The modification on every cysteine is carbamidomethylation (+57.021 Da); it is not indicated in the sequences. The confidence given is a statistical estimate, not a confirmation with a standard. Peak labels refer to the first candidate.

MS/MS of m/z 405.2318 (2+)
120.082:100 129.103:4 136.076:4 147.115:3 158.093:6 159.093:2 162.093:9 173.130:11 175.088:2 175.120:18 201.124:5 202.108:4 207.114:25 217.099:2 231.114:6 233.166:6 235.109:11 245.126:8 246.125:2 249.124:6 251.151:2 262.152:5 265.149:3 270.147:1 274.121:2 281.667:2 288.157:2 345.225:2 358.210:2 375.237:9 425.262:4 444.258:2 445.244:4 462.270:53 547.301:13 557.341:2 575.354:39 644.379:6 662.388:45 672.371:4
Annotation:
ion	m/z
immonium F	120.08
y1-17	158.09
internal-SI-28	173.13
y1	175.12
internal-SI	201.12
a2	207.11
b2-18	217.10
b2	235.11
y2-17	245.13
y2	262.15
internal-SIS-18	270.15
internal-SIS	288.16
y3-17	358.21
y3	375.24
y4-18	444.26
y4-17	445.24
y4	462.27
y5-18	557.34
y5	575.35
y6-18	644.38
y6	662.39
Best hit: FSISLSR
Match probability: 98%
Competing matches: -
Mods: none
Formula: C36H60N10O11
Theoretical neutral mass: 808.4443 Da
Precursor error: +5.9 ppm
Cleavages seen: 6 of 6
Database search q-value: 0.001
Residues whose order the peaks leave open: none

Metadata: Organism of origin: Arabidopsis thaliana. Sample conditions: strain: Col-0; genotype: wild type; material: seedlings (cotyledons); treatment: lincomycin; time: 6 days after sowing; extract: soluble protein fraction. Proteins were digested with trypsin. For these measurements the instrument was Q Exactive.